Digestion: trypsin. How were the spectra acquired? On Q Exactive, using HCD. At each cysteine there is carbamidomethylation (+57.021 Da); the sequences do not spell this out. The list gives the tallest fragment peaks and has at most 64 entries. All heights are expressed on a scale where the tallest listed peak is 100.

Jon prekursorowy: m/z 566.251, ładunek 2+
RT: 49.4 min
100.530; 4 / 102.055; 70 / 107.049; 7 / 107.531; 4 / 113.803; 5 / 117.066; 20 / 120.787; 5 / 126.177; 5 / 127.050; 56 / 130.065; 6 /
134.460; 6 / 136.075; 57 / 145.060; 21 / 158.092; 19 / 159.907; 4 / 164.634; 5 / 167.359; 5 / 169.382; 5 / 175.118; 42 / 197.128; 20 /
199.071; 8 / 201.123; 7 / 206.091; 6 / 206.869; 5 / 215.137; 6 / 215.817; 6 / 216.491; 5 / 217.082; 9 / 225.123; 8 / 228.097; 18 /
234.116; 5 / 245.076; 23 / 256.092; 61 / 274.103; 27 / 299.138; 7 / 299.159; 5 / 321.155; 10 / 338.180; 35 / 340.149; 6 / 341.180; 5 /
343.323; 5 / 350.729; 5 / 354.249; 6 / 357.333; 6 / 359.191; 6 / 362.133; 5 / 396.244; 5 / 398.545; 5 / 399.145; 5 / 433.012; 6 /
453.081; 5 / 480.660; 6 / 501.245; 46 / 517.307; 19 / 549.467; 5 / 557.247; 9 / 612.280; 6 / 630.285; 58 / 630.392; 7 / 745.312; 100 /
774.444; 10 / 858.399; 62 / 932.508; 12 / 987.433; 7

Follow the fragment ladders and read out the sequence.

From precursor m/z 566.251 and charge 2+, the neutral mass comes to 1130.487 Da.

y ladder, read from the C-terminal end, beginning with water plus a proton (19.018):
y1 175.118: +156.100 = R
y2 338.180: +163.062 = Y
y3 501.245: +163.065 = Y
y4 630.285: +129.040 = E
y5 745.312: +115.027 = D
y6 858.399: +113.087 = L/I
y7 987.433: +129.034 = E
Interval from the last y ion to the full peptide (MH+): 144.06 = a gap that fits G + S (order open)

b series, read from the N-terminus, beginning at a proton (1.007):
b2 145.060: +144.053 = a gap that fits G + S (order open)
b3 274.103: +129.043 = E

So far the sequence reads (144.053 Da)ELDEYYR, with masses in place of the unread parts. L = Leu or Ile.

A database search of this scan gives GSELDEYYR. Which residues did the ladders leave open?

The gap of 144.053 is GS, calculated 144.053.
Peptide mass: 1130.488 Da (calculated).

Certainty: high
Assigned peaks: 102.055 [immonium E]; 117.066 [a2]; 127.050 [b2-18]; 136.075 [immonium Y]; 145.060 [b2]; 158.092 [y1-17]; 175.118 [y1]; 199.071 [int SE-18]; 217.082 [int SE]; 245.076 [int DE]; 256.092 [b3-18]; 274.103 [b3]; 321.155 [y2-17]; 338.180 [y2]; 501.245 [y3]; 557.247 [precursor-18(2+)]; 612.280 [y4-18]; 630.285 [y4]; 745.312 [y5]; 858.399 [y6]; 987.433 [y7]